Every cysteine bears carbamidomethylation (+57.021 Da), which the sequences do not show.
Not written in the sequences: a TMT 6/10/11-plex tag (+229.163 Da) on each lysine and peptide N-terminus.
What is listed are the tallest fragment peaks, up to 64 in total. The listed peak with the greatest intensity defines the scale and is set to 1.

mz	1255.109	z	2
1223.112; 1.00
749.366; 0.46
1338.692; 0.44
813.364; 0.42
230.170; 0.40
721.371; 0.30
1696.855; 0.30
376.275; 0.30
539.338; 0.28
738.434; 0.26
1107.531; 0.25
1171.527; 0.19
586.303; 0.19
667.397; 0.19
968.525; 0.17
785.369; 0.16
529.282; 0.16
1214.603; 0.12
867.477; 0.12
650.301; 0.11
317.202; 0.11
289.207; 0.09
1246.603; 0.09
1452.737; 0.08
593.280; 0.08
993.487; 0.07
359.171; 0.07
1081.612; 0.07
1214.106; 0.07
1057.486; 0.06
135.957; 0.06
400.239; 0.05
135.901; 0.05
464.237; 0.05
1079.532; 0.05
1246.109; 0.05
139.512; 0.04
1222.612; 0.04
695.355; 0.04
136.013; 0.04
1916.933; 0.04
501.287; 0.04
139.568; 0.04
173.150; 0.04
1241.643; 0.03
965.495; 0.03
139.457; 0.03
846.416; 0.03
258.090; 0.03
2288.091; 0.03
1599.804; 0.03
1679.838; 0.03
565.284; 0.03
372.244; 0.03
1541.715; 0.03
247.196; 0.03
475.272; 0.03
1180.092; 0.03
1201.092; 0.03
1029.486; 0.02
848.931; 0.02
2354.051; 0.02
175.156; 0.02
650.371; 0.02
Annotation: y1 376.275; y2 539.338; y3 667.397; y4 738.434; y5 867.477; y6 968.525; y7 1081.612; y8 1241.643; y9 1338.692; y10 1452.737; y11 1599.804; y12 1696.855; y12(2+) 848.931; y14 1916.933; b1 317.202; b2 464.237; b3 593.280; b4 650.301; b5 813.364; b7 1057.486; b8 1171.527; y3-NH3 650.371; y12-NH3 1679.838; b2-CH4SO 400.239; b3-CH4SO 529.282; b4-CH4SO 586.303; b5-CH4SO 749.366; b6-CH4SO 846.416; b7-CH4SO 993.487; b8-CH4SO 1107.531; a1 289.207; a3 565.284; a5 785.369; a7 1029.486; p-CH4SO(2+) 1223.112; p-H2O(2+) 1246.109; p-NH3(2+) 1246.603; int(PC) 258.090; int(PFN) 359.171; intact tag 230.170
Candidate: SM[+15.9949]EGYPFNPCLTEAQYK
Confidence: very strong
Modifications: oxidation on M2
Monoisotopic mass: 2508.2071 Da
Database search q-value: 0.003
From protein: Arginine kinase (Q9NH48)
Order taken from the database: none

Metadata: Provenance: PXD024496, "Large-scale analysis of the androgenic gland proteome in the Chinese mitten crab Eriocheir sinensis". The material is from Eriocheir sinensis. Sample conditions: material: androgenic gland. The proteins underwent trypsin digestion. MS instrument: Q Exactive HF | fragmentation: HCD.